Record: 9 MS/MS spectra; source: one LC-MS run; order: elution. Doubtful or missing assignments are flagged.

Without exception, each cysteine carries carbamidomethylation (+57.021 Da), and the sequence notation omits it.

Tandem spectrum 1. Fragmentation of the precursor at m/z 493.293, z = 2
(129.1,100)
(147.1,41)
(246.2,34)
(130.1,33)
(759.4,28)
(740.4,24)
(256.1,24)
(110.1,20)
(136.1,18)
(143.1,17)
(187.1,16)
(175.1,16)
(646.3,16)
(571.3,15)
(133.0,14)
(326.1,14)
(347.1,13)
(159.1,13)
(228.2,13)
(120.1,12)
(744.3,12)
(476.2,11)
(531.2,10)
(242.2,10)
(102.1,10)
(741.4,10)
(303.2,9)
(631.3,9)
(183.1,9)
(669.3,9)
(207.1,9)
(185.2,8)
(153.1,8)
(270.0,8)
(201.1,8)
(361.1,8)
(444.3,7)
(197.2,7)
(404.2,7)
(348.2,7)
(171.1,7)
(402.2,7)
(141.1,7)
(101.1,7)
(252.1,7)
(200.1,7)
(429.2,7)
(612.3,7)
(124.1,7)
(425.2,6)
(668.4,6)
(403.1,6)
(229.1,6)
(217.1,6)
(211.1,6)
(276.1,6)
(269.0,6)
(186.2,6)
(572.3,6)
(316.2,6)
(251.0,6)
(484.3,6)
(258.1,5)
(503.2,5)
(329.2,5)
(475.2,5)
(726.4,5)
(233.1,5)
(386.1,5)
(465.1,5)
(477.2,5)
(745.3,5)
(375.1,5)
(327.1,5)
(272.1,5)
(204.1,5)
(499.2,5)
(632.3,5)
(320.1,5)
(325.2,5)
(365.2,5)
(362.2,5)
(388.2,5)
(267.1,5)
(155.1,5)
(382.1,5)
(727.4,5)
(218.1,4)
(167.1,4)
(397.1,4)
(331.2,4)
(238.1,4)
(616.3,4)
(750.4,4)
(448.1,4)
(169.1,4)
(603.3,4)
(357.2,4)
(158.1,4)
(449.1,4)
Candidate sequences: {"AGLLNRDVK": "99%"}
Source protein: Dihydroxy-acid dehydratase (ilvD, Q8XAV1)
What each peak is: 129.1 -> b2 or y1-H2O | 147.1 -> y1 | 246.2 -> y2 | 740.4 -> b7 | 228.2 -> y2-H2O | 744.3 -> y6 | 242.2 -> b3 | 741.4 -> b7 isotope | 631.3 -> y5 | 361.1 -> y3 | 101.1 -> a2 | 745.3 -> y6 isotope | 632.3 -> y5 isotope

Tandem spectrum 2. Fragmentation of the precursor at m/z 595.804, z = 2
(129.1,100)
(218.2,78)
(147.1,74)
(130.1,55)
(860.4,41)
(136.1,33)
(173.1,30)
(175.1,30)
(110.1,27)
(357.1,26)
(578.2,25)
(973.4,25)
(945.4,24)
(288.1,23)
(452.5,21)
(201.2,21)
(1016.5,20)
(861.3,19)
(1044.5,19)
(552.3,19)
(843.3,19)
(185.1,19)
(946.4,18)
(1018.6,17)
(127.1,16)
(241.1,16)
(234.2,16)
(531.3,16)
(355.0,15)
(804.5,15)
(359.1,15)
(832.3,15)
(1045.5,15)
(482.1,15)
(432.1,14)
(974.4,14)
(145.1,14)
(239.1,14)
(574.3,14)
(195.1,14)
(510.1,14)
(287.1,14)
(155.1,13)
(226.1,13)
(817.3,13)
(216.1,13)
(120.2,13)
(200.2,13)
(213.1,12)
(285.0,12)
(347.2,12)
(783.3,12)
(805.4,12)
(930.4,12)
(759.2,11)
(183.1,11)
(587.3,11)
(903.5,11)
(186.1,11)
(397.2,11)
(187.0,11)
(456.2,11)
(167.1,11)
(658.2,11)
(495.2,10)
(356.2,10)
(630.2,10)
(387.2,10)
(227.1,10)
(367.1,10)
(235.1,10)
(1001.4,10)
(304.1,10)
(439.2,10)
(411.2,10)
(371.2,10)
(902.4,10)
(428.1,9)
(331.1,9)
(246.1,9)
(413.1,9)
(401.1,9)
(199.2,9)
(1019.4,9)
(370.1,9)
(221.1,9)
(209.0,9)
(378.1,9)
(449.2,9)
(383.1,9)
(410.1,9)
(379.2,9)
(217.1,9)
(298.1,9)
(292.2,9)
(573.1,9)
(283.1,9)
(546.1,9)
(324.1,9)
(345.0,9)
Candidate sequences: {"EDKSAEGVSIR": "75%"}
What each peak is: 175.1 -> y1 | 288.1 -> y2 | 1016.5 -> b10 | 531.3 -> y5 or b5 | 355.0 -> b3-H2O | 432.1 -> a4 | 903.5 -> b9 | 345.0 -> a3

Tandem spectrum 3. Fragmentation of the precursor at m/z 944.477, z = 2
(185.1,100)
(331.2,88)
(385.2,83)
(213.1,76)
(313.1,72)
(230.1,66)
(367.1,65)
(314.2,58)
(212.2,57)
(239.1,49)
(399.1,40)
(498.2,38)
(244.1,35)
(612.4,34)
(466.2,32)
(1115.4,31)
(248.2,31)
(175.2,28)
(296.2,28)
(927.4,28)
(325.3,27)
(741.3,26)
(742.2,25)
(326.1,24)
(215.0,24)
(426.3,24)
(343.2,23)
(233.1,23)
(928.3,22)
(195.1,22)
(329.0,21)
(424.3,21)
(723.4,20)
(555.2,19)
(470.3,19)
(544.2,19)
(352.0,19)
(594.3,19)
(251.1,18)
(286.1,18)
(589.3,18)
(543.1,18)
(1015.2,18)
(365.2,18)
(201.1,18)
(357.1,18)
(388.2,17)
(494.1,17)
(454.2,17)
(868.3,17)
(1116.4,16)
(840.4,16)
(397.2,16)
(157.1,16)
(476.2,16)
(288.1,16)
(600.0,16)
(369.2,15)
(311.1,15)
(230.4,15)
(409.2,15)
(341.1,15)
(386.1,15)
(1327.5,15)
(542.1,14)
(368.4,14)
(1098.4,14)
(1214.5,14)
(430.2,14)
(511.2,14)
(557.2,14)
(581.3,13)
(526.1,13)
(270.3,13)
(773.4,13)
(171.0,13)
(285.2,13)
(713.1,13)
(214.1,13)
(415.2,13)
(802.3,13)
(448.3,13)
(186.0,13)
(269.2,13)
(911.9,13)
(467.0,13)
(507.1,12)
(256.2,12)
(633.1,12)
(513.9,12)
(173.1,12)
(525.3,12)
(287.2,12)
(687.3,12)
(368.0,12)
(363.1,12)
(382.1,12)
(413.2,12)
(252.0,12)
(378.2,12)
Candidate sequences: {"VLTQTMVTSADEGGLHTK": "99%"}
Source protein: Type II NADH:quinone oxidoreductase (ndh, P00393)
What each peak is: 185.1 -> a2 | 385.2 -> y3 | 213.1 -> b2 | 498.2 -> y4 | 612.4 -> y6 | 1115.4 -> y11 | 248.2 -> y2 | 296.2 -> b3-H2O | 927.4 -> y9 | 741.3 -> y7 | 195.1 -> b2-H2O | 424.3 -> b4-H2O | 555.2 -> y5 | 594.3 -> y6-H2O | 286.1 -> a3 | 543.1 -> b5 | 1116.4 -> y11 isotope | 386.1 -> y3 isotope | 1214.5 -> y12 | 526.1 -> b5-NH3 | 773.4 -> b7 | 525.3 -> b5-H2O

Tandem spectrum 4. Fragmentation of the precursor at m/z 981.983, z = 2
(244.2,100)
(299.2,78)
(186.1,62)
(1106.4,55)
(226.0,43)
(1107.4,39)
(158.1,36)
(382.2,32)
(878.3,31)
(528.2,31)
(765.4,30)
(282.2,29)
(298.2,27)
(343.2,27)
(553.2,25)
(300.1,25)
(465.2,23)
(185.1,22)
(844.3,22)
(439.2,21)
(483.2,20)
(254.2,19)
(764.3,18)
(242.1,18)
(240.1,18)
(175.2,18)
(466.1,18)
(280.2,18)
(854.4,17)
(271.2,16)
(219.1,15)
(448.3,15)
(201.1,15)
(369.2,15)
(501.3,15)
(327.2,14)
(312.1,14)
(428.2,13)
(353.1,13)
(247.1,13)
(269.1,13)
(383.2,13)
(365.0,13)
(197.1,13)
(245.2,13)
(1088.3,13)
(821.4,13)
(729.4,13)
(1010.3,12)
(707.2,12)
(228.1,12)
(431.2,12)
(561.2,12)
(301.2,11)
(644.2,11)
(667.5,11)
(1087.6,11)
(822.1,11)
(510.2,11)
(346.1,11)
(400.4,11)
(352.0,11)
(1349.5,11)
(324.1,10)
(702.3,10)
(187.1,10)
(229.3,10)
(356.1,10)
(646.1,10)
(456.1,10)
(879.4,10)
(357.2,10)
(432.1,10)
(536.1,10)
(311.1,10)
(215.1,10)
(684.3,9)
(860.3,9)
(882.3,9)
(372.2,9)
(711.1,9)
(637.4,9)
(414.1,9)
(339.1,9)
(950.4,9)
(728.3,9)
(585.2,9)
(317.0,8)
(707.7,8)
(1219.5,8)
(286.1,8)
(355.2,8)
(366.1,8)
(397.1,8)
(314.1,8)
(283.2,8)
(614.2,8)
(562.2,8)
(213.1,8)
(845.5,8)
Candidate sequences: {"NALTTLPMGGGKGGSDFDPK": "99%"}
Source protein: NADP-specific glutamate dehydrogenase (gdhA, P00370)
What each peak is: 244.2 -> y2 | 299.2 -> b3 | 186.1 -> b2 | 226.0 -> y2-H2O | 158.1 -> a2 | 382.2 -> b4-H2O | 765.4 -> y7 | 282.2 -> b3-NH3 | 483.2 -> b5-H2O | 271.2 -> a3 | 501.3 -> b5 | 400.4 -> b4 | 1349.5 -> y14 | 882.3 -> b9-NH3 | 372.2 -> a4 | 950.4 -> y9 | 614.2 -> b6

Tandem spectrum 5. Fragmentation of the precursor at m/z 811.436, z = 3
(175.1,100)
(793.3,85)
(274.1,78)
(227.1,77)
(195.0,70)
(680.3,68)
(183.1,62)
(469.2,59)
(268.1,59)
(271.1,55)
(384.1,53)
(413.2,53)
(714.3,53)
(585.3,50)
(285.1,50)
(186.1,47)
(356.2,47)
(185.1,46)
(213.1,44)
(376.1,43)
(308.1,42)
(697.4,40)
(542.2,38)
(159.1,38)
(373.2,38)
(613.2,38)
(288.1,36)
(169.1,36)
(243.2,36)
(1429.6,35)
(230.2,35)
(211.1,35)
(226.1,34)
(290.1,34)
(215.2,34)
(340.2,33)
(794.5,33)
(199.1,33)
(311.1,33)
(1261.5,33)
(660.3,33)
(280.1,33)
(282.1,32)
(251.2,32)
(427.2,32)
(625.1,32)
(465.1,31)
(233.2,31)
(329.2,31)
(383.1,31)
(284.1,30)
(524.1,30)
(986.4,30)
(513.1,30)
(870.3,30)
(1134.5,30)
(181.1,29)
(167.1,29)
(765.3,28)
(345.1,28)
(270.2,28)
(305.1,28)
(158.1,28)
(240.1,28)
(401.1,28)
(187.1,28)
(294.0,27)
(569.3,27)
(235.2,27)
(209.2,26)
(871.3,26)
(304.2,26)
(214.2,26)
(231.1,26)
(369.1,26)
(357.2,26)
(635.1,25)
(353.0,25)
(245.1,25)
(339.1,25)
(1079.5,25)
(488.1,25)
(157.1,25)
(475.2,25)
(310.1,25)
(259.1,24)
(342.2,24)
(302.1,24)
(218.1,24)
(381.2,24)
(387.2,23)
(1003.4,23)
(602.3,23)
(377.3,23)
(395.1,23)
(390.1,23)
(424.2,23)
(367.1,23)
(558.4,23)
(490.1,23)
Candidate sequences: {"TGDVIHGLPLEEVAGGKVFHAGTK": "90%"}
Source protein: Phosphoribosylamine--glycine ligase (purD, P15640)
What each peak is: 793.3 -> b8 | 274.1 -> b3 | 680.3 -> b7 | 585.3 -> y17^3 | 376.1 -> y4 | 159.1 -> b2 | 373.2 -> b4 | 1429.6 -> y14 | 794.5 -> b8 isotope | 660.3 -> y6 | 513.1 -> y5 | 765.3 -> a8 | 345.1 -> a4 | 305.1 -> y3 | 1003.4 -> b10

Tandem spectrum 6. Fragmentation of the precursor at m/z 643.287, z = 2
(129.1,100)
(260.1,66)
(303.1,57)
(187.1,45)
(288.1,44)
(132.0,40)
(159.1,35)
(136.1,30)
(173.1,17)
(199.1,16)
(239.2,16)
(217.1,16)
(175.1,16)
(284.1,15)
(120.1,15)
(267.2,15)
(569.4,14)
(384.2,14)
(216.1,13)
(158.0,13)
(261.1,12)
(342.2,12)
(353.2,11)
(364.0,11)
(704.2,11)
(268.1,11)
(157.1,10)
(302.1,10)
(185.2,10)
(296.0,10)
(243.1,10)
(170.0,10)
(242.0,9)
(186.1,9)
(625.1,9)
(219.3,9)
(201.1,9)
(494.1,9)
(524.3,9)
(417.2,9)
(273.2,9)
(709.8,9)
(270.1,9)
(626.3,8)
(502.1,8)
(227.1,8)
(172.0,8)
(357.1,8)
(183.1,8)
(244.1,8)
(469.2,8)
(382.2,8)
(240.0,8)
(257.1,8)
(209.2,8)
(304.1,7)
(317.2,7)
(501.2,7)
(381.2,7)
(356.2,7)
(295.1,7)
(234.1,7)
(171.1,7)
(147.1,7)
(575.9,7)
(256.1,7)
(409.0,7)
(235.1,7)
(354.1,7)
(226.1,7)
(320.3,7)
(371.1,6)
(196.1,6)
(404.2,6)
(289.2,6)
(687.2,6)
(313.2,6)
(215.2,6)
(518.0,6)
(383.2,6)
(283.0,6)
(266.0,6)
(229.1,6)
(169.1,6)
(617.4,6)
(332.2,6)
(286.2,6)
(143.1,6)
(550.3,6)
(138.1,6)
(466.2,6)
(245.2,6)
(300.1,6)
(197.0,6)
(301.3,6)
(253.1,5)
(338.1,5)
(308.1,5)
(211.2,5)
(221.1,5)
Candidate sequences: {"TWYMSVNTHF": "99%"}
Source protein: Ferrienterobactin receptor (fepA, P05825)
What each peak is: 260.1 -> a2 | 303.1 -> y2 | 288.1 -> b2 | 159.1 -> imm W | 136.1 -> imm Y | 120.1 -> imm F | 704.2 -> y6 | 270.1 -> b2-H2O | 501.2 -> y4-NH3 | 404.2 -> y3

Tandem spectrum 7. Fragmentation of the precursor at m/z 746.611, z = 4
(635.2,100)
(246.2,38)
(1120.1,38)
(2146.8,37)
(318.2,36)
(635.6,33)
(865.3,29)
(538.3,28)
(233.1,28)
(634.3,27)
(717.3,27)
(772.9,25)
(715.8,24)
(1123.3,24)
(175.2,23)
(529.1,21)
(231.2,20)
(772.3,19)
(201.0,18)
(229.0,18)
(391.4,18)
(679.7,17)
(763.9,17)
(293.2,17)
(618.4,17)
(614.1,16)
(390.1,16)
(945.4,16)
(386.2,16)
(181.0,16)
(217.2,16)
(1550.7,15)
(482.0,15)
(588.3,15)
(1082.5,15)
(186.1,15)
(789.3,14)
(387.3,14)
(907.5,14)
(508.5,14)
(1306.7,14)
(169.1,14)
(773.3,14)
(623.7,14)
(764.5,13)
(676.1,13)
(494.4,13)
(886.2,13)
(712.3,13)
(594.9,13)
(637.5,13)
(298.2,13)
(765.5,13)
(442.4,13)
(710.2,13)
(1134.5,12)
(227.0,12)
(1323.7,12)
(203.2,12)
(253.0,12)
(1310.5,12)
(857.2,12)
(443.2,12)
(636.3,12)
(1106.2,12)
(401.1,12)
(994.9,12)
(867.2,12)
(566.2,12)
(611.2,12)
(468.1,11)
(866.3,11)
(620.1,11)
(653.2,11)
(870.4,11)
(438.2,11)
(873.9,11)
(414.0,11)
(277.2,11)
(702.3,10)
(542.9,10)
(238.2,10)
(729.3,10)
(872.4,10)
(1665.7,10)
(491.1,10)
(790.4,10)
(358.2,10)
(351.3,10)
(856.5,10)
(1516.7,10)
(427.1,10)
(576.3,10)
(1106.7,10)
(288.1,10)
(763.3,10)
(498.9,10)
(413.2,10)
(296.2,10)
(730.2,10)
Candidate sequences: {"GKHDIEGNRLFYLISEDMTEPYEAR": "99%"}
Source protein: Toxin-antitoxin biofilm protein TabA (tabA, P0AF96)
What each peak is: 635.2 -> y5 | 246.2 -> y2 | 318.2 -> y5^2 | 865.3 -> y7 | 538.3 -> y4 | 634.3 -> b11^2 | 715.8 -> b12^2 | 175.2 -> y1 | 772.3 -> b13^2 | 618.4 -> y5-NH3 | 186.1 -> b2 | 169.1 -> b2-NH3 | 764.5 -> y6 | 1310.5 -> y11-NH3 | 994.9 -> b17^2 | 866.3 -> y7 isotope | 438.2 -> b4 | 872.4 -> b15^2 | 358.2 -> y3-NH3 | 498.9 -> y8^2

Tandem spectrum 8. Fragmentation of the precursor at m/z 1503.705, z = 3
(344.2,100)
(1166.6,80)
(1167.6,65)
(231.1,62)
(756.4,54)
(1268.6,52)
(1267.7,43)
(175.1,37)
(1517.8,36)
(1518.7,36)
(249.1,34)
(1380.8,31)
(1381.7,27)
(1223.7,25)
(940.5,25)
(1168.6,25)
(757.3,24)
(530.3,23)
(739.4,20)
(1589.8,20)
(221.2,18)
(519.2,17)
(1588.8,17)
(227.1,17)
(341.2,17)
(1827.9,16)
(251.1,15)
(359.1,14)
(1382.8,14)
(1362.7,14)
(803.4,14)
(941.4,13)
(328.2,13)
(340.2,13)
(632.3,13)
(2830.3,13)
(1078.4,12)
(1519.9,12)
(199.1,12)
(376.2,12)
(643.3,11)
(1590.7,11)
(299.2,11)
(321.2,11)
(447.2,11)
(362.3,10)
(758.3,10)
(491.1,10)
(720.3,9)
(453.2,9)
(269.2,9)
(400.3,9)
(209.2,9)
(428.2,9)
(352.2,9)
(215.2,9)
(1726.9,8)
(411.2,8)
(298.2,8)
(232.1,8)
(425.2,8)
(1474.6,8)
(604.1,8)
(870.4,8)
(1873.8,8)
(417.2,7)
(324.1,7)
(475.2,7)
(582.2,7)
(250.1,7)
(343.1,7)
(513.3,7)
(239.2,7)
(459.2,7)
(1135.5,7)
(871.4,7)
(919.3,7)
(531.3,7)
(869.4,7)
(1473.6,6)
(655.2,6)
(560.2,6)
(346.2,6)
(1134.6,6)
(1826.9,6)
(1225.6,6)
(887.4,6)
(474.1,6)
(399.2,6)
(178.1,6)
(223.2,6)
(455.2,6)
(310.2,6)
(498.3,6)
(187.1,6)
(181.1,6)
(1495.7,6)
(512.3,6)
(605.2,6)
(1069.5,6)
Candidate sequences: {"FTLLPTCCLGNCDKGPNMMIDEDTHAHLTPEAIPELLER": "90%"}
Source protein: NADH-quinone oxidoreductase subunit E (nuoE, P0AFD1)
What each peak is: 344.2 -> b3-H2O | 1166.6 -> y10 | 1167.6 -> y10 isotope | 231.1 -> b2-H2O | 756.4 -> y6 | 1267.7 -> y11 | 175.1 -> y1 | 1517.8 -> y13 | 1518.7 -> y13 isotope | 249.1 -> b2 | 1380.8 -> y12 | 1381.7 -> y12 isotope | 940.5 -> y8 | 757.3 -> y6 isotope | 530.3 -> y4 | 739.4 -> y6-NH3 | 1589.8 -> y14 isotope | 221.2 -> a2 | 1588.8 -> y14 | 1362.7 -> y12-H2O | 941.4 -> y8 isotope | 1078.4 -> y28^3 | 362.3 -> b3 | 400.3 -> y3-NH3 | 209.2 -> y3^2 | 417.2 -> y3 | 475.2 -> b4 | 513.3 -> y4-NH3 | 531.3 -> y4 isotope | 1826.9 -> y16 | 399.2 -> y3-H2O | 512.3 -> y4-H2O | 1069.5 -> y9

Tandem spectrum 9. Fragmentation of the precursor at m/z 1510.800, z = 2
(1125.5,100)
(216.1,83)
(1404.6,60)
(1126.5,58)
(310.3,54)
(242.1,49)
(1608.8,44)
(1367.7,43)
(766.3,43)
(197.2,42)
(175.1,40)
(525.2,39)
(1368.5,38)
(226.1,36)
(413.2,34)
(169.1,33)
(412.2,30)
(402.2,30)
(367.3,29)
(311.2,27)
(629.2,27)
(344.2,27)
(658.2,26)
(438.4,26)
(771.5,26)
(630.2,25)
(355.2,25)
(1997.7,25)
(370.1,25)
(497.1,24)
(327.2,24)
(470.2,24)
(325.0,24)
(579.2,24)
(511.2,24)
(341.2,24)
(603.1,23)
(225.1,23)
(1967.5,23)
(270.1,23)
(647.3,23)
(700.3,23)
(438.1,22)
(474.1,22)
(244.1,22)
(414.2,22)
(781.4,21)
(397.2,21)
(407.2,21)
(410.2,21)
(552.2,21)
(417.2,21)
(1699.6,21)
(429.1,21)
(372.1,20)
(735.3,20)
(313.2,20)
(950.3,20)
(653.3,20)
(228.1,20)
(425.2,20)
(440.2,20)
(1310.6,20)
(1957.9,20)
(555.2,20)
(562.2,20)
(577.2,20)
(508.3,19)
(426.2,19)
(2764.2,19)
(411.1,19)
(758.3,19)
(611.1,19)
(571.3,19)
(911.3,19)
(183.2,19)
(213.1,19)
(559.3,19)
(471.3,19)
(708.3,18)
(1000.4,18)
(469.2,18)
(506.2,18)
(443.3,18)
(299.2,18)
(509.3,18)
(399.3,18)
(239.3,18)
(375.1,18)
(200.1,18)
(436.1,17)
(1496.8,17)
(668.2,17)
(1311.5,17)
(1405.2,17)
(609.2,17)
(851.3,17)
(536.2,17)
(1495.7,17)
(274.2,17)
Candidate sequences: {"TNPVLQLNLANAYLQGGQPQEAANILNR": "99%"}
Source protein: Beta-barrel assembly-enhancing protease (bepA, Q8XAD2)
What each peak is: 1125.5 -> y10 | 216.1 -> b2 | 1126.5 -> y10 isotope | 1608.8 -> y15 | 1367.7 -> y13 | 766.3 -> b7 | 175.1 -> y1 | 525.2 -> b5 | 1368.5 -> y13 isotope | 412.2 -> b4 | 402.2 -> y3 | 629.2 -> y5 | 771.5 -> y7 | 700.3 -> y6 | 313.2 -> b3 | 653.3 -> b6 | 1310.6 -> y12 | 508.3 -> b5-NH3 | 1496.8 -> y14 isotope | 1311.5 -> y12 isotope | 1495.7 -> y14

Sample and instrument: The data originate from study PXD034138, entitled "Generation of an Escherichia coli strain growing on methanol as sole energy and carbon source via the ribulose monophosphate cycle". Sampled organism(s): Escherichia coli. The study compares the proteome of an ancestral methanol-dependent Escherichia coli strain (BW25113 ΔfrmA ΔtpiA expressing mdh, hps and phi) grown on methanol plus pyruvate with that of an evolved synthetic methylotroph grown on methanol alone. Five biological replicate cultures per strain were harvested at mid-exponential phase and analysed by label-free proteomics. Sample conditions: material: cells. Proteolysis: trypsin. Spectrometer: Orbitrap Fusion Lumos. MS2 resolution: low (0.5 m/z tolerance).